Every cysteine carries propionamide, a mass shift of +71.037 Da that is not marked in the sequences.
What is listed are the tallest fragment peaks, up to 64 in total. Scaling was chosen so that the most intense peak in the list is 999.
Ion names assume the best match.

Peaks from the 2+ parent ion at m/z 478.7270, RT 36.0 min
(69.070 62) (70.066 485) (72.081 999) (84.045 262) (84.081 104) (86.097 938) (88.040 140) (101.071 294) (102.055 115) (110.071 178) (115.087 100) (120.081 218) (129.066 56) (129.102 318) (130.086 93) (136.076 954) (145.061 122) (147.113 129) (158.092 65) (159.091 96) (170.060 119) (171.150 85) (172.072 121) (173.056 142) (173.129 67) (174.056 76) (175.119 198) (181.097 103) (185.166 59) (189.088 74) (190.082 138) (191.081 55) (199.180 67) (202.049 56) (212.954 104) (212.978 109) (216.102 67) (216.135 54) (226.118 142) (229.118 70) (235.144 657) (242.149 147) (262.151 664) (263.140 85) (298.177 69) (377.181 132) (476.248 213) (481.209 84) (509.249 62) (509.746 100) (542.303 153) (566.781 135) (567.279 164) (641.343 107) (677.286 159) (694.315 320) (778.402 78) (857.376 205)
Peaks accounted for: imm(V) at 72.081, imm(D) at 88.040, imm(Y) at 136.076, y1-NH3 at 158.092, imm(W) at 159.091, y1 at 175.119, a2 at 235.144, y2 at 262.151, b2 at 263.140, y3 at 377.181, y4 at 476.248, b3 at 481.209, y5 at 694.315, y6 at 857.376
Likeliest peptide: VYW[+31.9898]VDSR
Confidence in the match: fairly confident, 90%
Runners-up: none
Mods: dioxidation on W3
Molecular formula: C43H61N11O14
Calculated mass: 955.4399 Da
Backbone bonds with an ion: 6 of 6
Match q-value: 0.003
From protein: Low-density lipoprotein receptor-related protein 2 (LRP2, F1N6H1)
Position in protein: 572-578
Precursor neutral mass: 955.439 Da
Stretches of unproven order: none

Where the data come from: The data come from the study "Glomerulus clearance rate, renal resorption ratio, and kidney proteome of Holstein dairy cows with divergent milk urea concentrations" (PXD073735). Taxonomy: Bos taurus. The sample: strain: German Holstein; material: kidney cortex and medulla; medium: total mixed ration, 15% crude protein. The proteins were cleaved with trypsin. Instrument | Q Exactive HF.